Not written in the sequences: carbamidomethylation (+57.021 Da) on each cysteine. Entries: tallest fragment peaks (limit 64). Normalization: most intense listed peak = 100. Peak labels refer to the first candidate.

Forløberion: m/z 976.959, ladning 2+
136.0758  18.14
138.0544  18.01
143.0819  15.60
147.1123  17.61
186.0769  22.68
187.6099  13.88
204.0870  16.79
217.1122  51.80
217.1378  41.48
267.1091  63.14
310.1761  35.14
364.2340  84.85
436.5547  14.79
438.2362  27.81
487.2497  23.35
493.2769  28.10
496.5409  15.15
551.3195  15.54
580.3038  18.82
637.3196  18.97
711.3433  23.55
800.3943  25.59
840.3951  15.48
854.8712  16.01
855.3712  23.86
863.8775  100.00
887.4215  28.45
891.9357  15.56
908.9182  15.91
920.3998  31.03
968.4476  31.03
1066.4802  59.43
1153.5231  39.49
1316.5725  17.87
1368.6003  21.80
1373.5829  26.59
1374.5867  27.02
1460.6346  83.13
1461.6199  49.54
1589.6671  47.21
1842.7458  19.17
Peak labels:
147.1123,y1 +K
310.1761,y2 +Y
438.2362,y3 +Q
551.3195,y4 +L
711.3433,y5 +C
840.3951,y6 +E
1066.4802,y8 +PE
1153.5231,y9 +S
1316.5725,y10 +Y
1373.5829,y11 +G
1460.6346,y12 +S
1589.6671,y13 +E
863.8775,y14++ +H
920.3998,y15++ +I
364.2340,b3 +IIH
493.2769,b4 +E
580.3038,b5 +S
637.3196,b6 +G
800.3943,b7 +Y
887.4215,b8 +S
854.8712,y14-H2O++
855.3712,y14-NH3++
968.4476,prec-NH3++
267.1091,HE internal
136.0758,imm(Y)
1374.5867,y11 isotope
ID: IIHESGYSPEECLQYK
Match probability: 99%
Chemical formula: C86H129N21O29S | Calculated mass: 1951.8986 Da | Explained intensity: 72% | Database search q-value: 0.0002 | Measured neutral mass: 1951.903 Da

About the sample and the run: Proteolysis was carried out with trypsin. Acquisition details: instrument Q Exactive HF-X, fragmentation HCD.